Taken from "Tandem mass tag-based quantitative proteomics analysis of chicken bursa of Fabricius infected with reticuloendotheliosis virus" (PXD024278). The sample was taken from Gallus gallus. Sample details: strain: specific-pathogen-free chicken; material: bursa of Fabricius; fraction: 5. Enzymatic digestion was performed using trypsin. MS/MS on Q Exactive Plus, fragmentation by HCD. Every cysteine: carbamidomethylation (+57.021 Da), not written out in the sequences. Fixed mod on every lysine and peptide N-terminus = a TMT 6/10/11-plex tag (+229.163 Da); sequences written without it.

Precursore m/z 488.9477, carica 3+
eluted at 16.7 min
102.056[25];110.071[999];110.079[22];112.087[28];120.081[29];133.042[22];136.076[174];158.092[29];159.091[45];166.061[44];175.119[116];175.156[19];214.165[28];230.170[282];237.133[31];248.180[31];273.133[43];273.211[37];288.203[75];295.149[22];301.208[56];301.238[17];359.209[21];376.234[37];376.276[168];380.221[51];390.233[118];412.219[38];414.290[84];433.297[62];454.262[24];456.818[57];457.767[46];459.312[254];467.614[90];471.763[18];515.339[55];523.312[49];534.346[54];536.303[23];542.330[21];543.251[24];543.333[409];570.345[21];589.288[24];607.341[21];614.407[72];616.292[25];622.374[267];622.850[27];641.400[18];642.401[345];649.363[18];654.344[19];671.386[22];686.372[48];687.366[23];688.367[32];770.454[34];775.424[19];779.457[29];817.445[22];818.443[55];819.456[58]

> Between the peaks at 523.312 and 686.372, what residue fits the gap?
Gap 163.060: tyrosine (Y), residue mass 163.063.

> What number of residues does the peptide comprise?
Number of residues: 8.

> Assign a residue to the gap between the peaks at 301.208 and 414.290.
The match is leucine or isoleucine (L/I): gap 113.082, residue mass 113.084.

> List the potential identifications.
#1 ALEVHYM[Oxidation]K (very strong)

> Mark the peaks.
102.056: Imm-E
110.071: Imm-H
136.076: Imm-Y
230.170: intact tag
237.133: internal-VH
273.211: a1
301.208: b1
376.276: y1
380.221: y4-64^2+
390.233: b5^2+
412.219: y4^2+
414.290: b2
459.312: y2-64
467.614: parent-64^3+
471.763: b6^2+
515.339: a3
523.312: y2
543.333: b3
614.407: a4
622.374: y3-64
642.401: b4
686.372: y3
779.457: b5

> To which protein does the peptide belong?
Lysosomal Pro-X carboxypeptidase (PRCP, A0A1D5PVG8), residues 466 to 473.

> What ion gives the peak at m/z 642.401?
The ion at m/z 642.401 is b4, corresponding to the first 4 residues (ALEV), charge 1+.